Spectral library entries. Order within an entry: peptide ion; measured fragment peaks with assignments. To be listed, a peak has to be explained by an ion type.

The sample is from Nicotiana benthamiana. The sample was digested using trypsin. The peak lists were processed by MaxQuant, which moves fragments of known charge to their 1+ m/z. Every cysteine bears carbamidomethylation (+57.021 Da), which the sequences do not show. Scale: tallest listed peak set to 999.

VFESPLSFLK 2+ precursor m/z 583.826
102.055 56 immonium E
120.081 896 immonium F
129.102 141 y1-H2O
130.086 91 y1-NH3
147.113 162 y1
173.128 61 int. LS-CO
183.113 142 int. LS-H2O
183.149 84 int. PL-CO
185.092 47 int. SP
201.123 68 int. LS
211.144 45 int. PL
219.149 999 a2
235.108 27 int. SF
247.144 305 b2
249.123 109 int. FE-CO
260.197 60 y2
277.118 131 int. FE
280.165 62 int. SPL-H2O
298.176 53 int. SPL
407.265 122 y3
445.244 29 int. PLSF
494.297 114 y4
607.380 43 y5
704.434 342 y6
791.466 424 y7
902.498 157 y8-H2O
920.509 547 y8
1067.576 184 y9
Est. probability: 99%

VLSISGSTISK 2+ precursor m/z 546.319
129.102 159 y1-H2O
130.086 53 y1-NH3
147.113 101 y1
173.128 232 int. LS-CO
185.165 958 a2
187.144 39 int. TI-CO
201.123 139 int. LS
213.159 412 b2
215.139 38 int. TI
216.134 27 y2-H2O
234.144 141 y2
282.181 193 b3-H2O
288.154 41 y6-NH3^2+
300.191 118 b3
333.140 26 int. SGST
347.228 68 y3
448.276 65 y4
535.308 24 y5
592.330 162 y6
661.352 37 y7-H2O
679.361 616 y7
792.445 174 y8
861.466 102 y9-H2O
879.477 999 y9
992.560 98 y10
Est. probability: 99%

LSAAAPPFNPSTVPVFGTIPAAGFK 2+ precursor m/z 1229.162
120.081 28 immonium F
141.102 14 int. AP-CO
147.113 13 y1
169.097 21 int. AP
212.103 17 int. NP
230.113 29 int. SAA
254.150 24 b3-H2O
272.158 22 b3
294.181 17 y2
297.155 15 int. PAAG
298.176 16 int. TVP
301.150 71 int. SAAA
325.187 17 b4-H2O
342.181 52 int. PPF
343.197 29 b4
351.202 56 y3
369.213 20 int. GTIP
386.239 19 a5
414.234 22 b5
422.239 50 y4
444.224 20 int. PAAGF
456.224 189 int. PPFN
493.276 18 y5
590.330 458 y6
615.351 16 int. PVFGTI
640.309 14 int. PPFNPS
703.413 24 y7
755.409 24 b8
852.423 16 b9-NH3
861.483 41 y9
869.452 79 b9
1008.552 44 y10
1204.672 306 y12
1303.741 35 y13
1404.786 17 y14
1588.873 187 y16
1702.914 30 y17
1947.035 27 y19
2026.076 39 y20-H2O
2044.090 999 y20
2115.126 16 y21
Est. probability: 99%

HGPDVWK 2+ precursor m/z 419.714
110.071 999 immonium H
129.102 660 y1-H2O
130.086 477 y1-NH3
147.113 818 y1
159.091 616 immonium W
167.093 62 a2
195.087 373 b2
270.109 83 int. GPD
312.156 60 int. PDV
333.192 277 y2
407.168 374 b4
432.259 140 y3
478.241 193 a5
506.236 699 b5
644.341 222 y5
664.322 127 a6
692.315 248 b6
701.360 379 y6
Est. probability: 95%

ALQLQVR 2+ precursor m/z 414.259
101.071 278 immonium Q
157.133 771 a2
175.119 547 y1
185.128 240 b2
274.188 109 y2
402.245 192 y3
515.330 608 y4
626.361 207 y5-NH3
643.388 999 y5
Est. probability: 98%